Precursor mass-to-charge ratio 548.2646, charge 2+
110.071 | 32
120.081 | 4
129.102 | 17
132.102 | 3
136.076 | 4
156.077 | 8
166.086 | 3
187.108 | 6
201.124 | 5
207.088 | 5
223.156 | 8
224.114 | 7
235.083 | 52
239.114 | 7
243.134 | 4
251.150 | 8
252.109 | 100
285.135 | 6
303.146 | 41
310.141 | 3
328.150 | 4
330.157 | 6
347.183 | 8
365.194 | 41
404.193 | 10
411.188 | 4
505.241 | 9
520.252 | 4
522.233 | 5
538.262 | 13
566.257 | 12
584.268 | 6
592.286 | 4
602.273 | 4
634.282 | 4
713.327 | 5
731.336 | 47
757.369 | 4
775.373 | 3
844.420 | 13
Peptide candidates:
1. NHLPETTHF [0.99]
PTMs: none
Molecular formula: C49H70N14O15
Backbone bonds with an ion: 7 of 8
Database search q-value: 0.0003
Source protein: Ras GTPase-activating protein-binding protein gtbp-1 (gtbp-1, Q21351)
Neutral mass: 1094.515 Da
Residues whose order the peaks leave open: N1-H2
Fragment ions: 252.109 -> b2; 235.083 -> b2-NH3; 731.336 -> y6; 303.146 -> y2; 365.194 -> b3; 110.071 -> Imm-H; 844.420 -> y7; 566.257 -> int. PETTH; 404.193 -> y3; 505.241 -> y4; 347.183 -> b3-H2O; 251.150 -> int. HL; 223.156 -> int. HL-CO; 224.114 -> a2; 239.114 -> int. TH; 285.135 -> y2-H2O; 713.327 -> y6-H2O; 328.150 -> int. PET; 634.282 -> y5; 120.081 -> Imm-F; 166.086 -> y1; 775.373 -> b7-H2O; 310.141 -> int. PET-H2O

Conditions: The sample originates from Caenorhabditis elegans. Enzymatic digestion was performed using chymotrypsin.